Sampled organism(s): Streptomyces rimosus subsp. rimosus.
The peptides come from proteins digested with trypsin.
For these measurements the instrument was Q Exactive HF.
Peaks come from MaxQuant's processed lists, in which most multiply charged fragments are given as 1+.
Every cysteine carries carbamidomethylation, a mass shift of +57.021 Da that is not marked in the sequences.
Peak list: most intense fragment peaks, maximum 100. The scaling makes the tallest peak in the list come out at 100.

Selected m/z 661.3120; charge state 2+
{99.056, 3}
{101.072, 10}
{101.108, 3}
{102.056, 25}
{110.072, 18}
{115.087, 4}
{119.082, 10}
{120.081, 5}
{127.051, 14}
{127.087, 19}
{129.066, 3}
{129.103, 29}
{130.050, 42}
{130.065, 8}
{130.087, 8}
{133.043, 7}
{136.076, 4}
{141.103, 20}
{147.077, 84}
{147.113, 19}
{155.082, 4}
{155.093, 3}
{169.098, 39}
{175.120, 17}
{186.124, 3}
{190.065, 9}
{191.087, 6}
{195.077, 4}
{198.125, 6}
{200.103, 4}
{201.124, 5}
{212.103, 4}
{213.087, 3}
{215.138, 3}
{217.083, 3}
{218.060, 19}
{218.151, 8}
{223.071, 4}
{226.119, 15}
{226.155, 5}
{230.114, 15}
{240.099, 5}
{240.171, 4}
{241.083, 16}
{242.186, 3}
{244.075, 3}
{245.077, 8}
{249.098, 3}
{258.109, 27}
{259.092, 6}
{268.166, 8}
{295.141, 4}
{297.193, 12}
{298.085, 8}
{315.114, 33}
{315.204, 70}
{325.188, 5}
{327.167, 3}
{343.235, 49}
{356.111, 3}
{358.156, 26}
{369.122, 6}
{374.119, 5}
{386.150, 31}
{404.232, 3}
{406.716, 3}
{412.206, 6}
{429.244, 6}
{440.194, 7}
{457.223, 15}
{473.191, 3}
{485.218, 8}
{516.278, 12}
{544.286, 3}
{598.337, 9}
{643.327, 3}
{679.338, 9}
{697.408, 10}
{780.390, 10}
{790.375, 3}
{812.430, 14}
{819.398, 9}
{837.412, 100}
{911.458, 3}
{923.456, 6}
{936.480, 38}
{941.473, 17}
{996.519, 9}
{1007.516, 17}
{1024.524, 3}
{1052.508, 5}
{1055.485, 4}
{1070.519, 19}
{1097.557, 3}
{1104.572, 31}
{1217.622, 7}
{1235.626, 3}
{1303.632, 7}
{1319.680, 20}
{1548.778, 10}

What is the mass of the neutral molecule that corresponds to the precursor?
1320.609 Da. Working: subtract the proton mass 1.00728 from the m/z, then multiply by 2.

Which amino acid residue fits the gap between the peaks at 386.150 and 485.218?
Measured gap 99.068 versus residue mass 99.068: a match to valine (V).

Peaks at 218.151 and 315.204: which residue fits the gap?
The interval measures 97.053 and matches proline (P), residue mass 97.053.

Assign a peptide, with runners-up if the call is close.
{"CGPAVGTYSNPAK": "almost certain"}

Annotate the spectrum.
imm K 101.108
y1-H2O 129.103
y1-NH3 130.087
a1 133.043
imm Y 136.076
y1 147.113
a2 190.065
y2-NH3 201.124
b2 218.060
y2 218.151
GPA internal 226.119
PAV internal 268.166
y3-H2O 297.193
b3 315.114
y3 315.204
GPAV internal 325.188
a4 358.156
b4 386.150
y4 429.244
a5 457.223
b5 485.218
y5 516.278
y6 679.338
y7 780.390
y8-H2O 819.398
y8 837.412
y9 936.480
y10 1007.516
y11 1104.572

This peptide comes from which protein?
Bifunctional phosphoglucose/phosphomannose isomerase (SRIMR7_25100, A0ABY3ZAF5), residues 221 to 233.

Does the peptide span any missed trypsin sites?
It has none.

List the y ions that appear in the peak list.
y1, y2, y3, y4, y5, y6, y7, y8, y9, y10 and y11.